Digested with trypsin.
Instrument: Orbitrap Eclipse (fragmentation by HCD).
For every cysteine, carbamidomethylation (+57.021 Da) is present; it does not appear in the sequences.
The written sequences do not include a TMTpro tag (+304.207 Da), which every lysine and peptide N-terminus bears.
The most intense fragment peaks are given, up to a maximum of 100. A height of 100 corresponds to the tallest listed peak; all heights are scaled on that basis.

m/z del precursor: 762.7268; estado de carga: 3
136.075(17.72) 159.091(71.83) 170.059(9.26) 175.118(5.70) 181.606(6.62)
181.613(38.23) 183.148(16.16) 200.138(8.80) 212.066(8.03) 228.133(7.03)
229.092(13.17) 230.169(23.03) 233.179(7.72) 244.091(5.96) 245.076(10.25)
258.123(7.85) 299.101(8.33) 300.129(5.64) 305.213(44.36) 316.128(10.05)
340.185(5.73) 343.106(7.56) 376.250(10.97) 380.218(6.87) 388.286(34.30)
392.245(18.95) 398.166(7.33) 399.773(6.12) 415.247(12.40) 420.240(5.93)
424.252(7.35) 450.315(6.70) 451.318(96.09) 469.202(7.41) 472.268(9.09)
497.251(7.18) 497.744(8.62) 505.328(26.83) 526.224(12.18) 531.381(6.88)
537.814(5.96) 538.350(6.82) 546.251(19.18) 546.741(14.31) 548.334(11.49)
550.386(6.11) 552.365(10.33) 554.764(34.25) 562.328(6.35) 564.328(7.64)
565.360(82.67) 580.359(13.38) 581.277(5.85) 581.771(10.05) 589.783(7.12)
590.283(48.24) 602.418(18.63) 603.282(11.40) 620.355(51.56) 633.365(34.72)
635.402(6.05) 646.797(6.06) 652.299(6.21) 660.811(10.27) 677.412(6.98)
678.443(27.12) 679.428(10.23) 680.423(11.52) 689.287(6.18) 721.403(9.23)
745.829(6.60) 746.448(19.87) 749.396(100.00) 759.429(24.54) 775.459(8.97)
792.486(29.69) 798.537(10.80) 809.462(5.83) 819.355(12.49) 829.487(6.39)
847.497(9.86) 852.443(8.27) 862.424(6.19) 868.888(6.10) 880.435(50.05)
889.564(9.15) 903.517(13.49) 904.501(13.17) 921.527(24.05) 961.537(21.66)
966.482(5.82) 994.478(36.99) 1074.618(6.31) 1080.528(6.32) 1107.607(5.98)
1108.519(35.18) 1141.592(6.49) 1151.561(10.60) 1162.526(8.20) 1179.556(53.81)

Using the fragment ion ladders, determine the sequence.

Precursor neutral mass is 2285.159 Da (m/z 762.7268, charge state 3+).

Take water plus a proton (19.018) as the start and read the y series from the C-terminus:
y1 451.318: +432.300 = K(+304.21)
y2 565.360: +114.042 = N
y3 678.443: +113.083 = L/I
y4 792.486: +114.043 = N
y5 921.527: +129.041 = E
y6 1107.607: +186.080 = W
What remains between the final y ion and the whole peptide (MH+)? 1178.56 = a gap of unknown composition

Here is the b series, read from the N-terminus and starting from a proton (1.007):
b1 392.245: +391.238 = S with the terminal +304.21
b2 505.328: +113.083 = L/I
b3 620.355: +115.027 = D
b4 749.396: +129.041 = E
b5 880.435: +131.039 = M
b6 994.478: +114.043 = N
b7 1108.519: +114.041 = N
b8 1179.556: +71.037 = A

Match = SIDEMNNAWENLNK, mass (calc.) = 2285.161 Da. The ladders do not distinguish L from I.

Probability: 0.99
Assigned peaks: 451.32 -> y1, 565.36 -> y2, 678.44 -> y3, 792.49 -> y4, 921.53 -> y5, 1107.61 -> y6, 392.25 -> b1, 505.33 -> b2, 620.36 -> b3, 749.40 -> b4, 880.44 -> b5, 994.48 -> b6, 1108.52 -> b7, 1179.56 -> b8, 548.33 -> y2-NH3, 775.46 -> y4-NH3, 903.52 -> y5-H2O, 904.50 -> y5-NH3, 862.42 -> b5-H2O, 1162.53 -> b8-NH3, 721.40 -> a4, 852.44 -> a5, 966.48 -> a6, 1080.53 -> a7, 1151.56 -> a8, 200.14 -> int(NL-CO), 228.13 -> int(NL), 229.09 -> int(NN), 244.09 -> int(EN), 245.08 -> int(DE), 258.12 -> int(AW), 300.13 -> int(NNA), 316.13 -> int(WE), 159.09 -> Imm-W, 305.21 -> cleaved tag